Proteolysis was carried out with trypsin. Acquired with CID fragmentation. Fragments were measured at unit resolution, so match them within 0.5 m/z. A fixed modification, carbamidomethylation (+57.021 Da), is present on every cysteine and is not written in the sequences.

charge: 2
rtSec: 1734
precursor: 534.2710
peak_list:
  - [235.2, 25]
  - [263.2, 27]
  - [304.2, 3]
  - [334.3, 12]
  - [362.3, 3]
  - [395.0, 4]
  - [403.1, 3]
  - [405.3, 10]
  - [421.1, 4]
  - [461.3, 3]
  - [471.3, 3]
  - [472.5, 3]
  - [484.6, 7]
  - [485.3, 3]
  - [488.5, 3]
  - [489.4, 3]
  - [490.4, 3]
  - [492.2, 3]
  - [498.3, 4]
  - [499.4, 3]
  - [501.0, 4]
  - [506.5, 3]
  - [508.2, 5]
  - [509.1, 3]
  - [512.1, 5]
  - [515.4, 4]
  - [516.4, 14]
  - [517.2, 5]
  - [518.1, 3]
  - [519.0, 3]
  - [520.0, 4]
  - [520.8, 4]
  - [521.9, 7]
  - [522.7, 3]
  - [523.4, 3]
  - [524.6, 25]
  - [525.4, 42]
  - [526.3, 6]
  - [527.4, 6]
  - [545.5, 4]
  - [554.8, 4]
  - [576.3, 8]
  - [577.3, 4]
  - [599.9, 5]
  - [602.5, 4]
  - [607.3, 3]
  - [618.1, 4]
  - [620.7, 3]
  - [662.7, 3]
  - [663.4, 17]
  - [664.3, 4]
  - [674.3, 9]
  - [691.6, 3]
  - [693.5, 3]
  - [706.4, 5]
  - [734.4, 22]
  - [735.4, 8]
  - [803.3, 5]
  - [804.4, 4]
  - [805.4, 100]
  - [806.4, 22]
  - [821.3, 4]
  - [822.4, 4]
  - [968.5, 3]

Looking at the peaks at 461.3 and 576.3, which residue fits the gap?
The two peaks differ by 115.0; this matches aspartate (D), residue mass 115.0.

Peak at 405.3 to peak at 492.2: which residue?
Observed 86.9, residue mass 87.0, matched to serine (S).

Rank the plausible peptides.
VYAASDVTNK, probability 0.99

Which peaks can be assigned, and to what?
a2 at 235.2 | b2 at 263.2 | b3 at 334.3 | y3 at 362.3 | b4 at 405.3 | y4 at 461.3 | b5 at 492.2 | parent-H2O++ at 525.4 | y5 at 576.3 | y5 isotope at 577.3 | b6 at 607.3 | y6 at 663.4 | y6 isotope at 664.3 | b7 at 706.4 | y7 at 734.4 | y7 isotope at 735.4 | y8 at 805.4 | y8 isotope at 806.4 | y9 at 968.5

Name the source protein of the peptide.
Polymerase delta-interacting protein 2 (CGI_10020052, K1R0J8), residues 156 to 165 (shared; other genes: 1).

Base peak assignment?
The signal at m/z 805.4 corresponds to y8, namely the last 8 residues (AASDVTNK), charge 1+.

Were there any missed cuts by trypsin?
Zero missed sites.